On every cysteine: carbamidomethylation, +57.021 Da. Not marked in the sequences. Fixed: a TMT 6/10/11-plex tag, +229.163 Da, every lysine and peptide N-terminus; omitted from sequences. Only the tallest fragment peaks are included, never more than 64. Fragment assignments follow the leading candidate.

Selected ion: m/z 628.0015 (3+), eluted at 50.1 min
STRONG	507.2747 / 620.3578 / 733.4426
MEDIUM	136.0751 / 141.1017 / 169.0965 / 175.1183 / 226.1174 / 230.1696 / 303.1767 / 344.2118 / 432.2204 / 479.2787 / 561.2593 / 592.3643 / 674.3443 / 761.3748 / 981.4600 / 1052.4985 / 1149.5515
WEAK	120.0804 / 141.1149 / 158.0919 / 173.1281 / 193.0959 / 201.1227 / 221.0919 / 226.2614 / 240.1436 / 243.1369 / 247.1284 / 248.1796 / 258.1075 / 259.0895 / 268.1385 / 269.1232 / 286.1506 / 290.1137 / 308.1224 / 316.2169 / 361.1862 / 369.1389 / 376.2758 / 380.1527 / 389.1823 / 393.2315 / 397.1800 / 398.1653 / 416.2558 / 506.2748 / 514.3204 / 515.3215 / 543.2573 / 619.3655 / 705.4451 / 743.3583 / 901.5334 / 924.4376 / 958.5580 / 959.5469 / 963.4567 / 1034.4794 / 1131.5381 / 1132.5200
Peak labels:
175.12 y1
303.18 y2
432.22 y3
561.26 y4
674.34 y5
761.37 y6
924.44 y7
981.46 y8
1052.50 y9
1149.55 y10
344.21 b1
507.27 b2
620.36 b3
733.44 b4
901.53 b6
958.56 b7
158.09 y1-NH3
286.15 y2-NH3
743.36 y6-H2O
963.46 y8-H2O
1034.48 y9-H2O
1131.54 y10-H2O
1132.52 y10-NH3
316.22 a1
479.28 a2
592.36 a3
705.45 a4
141.10 PA-CO internal
169.10 PA internal
173.13 SL-CO internal
193.10 GY-CO internal
201.12 SL internal
221.09 GY internal
226.12 PAG internal
258.11 EQ internal
259.09 EE internal
290.11 GYS-H2O internal
308.12 GYS internal
389.18 PAGY internal
136.08 imm(Y)
230.17 whole tag
Best match: NYLLPAGYSLEEQR
Match probability: 99%
Modifications: only the fixed ones
Elemental formula: C82[13C]4H133N20[15N]O26
Calculated mass: 1880.9835 Da
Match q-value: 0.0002
Source protein: TP53-binding protein 1 (TP53BP1, Q12888)
Position in protein: 1845-1858
Neutral mass: 1880.983 Da
Order taken from the database: none

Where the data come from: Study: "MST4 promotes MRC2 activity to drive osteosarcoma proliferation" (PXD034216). The biological source of the sample is Homo sapiens. Recorded for this sample: strain: SaOS-2; material: osteosarcoma cells; tmt mix: MST4 overexpression and empty vector control, three replicates each. The digestion used trypsin. Instrument: Orbitrap Fusion, HCD.